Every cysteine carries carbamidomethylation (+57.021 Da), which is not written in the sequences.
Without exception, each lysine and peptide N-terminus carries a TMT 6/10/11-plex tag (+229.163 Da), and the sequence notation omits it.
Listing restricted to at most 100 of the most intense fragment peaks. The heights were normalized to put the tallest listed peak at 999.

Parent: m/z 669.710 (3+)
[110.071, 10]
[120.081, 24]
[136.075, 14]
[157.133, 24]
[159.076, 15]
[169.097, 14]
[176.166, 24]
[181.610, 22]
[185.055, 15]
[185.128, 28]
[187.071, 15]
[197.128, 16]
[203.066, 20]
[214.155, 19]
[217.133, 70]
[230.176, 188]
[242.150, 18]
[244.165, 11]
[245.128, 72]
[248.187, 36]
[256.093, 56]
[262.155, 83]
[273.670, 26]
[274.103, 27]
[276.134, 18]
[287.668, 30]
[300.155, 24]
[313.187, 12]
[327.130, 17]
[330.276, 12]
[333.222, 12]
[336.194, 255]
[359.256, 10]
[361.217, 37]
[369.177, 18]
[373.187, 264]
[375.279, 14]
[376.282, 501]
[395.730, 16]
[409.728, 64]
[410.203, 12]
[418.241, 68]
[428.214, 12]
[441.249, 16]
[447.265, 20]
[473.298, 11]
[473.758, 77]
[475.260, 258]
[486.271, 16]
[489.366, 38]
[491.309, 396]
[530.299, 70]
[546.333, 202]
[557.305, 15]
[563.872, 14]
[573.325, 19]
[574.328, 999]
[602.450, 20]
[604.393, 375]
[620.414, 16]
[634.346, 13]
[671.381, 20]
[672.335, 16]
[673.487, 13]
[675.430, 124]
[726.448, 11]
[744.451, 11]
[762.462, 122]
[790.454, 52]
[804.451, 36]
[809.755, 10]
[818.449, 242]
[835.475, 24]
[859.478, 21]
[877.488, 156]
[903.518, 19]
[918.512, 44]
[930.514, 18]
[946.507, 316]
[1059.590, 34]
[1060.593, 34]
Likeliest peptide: MNVPFQLADSALDK (very strong)
Molecular formula: C84[13C]8H149N19[15N]2O26S
Theoretical neutral mass: 2006.0912 Da
Explained intensity: 69%
Bonds covered: 13 of 13
Protein: Phosphoserine aminotransferase (serC, Q8XEA7)
Measured neutral mass: 2006.108 Da
Residues whose order the peaks leave open: none
Fragment annotation: 120.081 immonium F, 157.133 internal LA-CO, 159.076 internal SA, 185.055 internal DS-H2O, 185.128 internal LA, 187.071 internal AD, 197.128 internal VP, 203.066 internal DS, 214.155 internal QL-CO, 242.150 internal QL, 333.222 a1, 359.256 y1-NH3, 361.217 b1, 376.282 y1, 447.265 a2, 473.298 y2-H2O, 475.260 b2, 491.309 y2, 546.333 a3, 557.305 b3-NH3, 574.328 b3, 604.393 y3, 671.381 b4, 675.430 y4, 744.451 y5-H2O, 762.462 y5, 790.454 a5, 818.449 b5, 859.478 y6-H2O, 877.488 y6, 918.512 a6, 930.514 y7-H2O, 946.507 b6, 1059.590 b7, 1060.593 b7 M+1

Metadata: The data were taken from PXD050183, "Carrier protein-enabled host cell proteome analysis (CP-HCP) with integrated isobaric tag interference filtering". The sample was taken from Escherichia coli. Recorded for this sample: strain: DH5-alpha; material: cell lysate digest; medium: LB broth. Digested with trypsin. MS2 spectra: HCD, acquired on Orbitrap Fusion.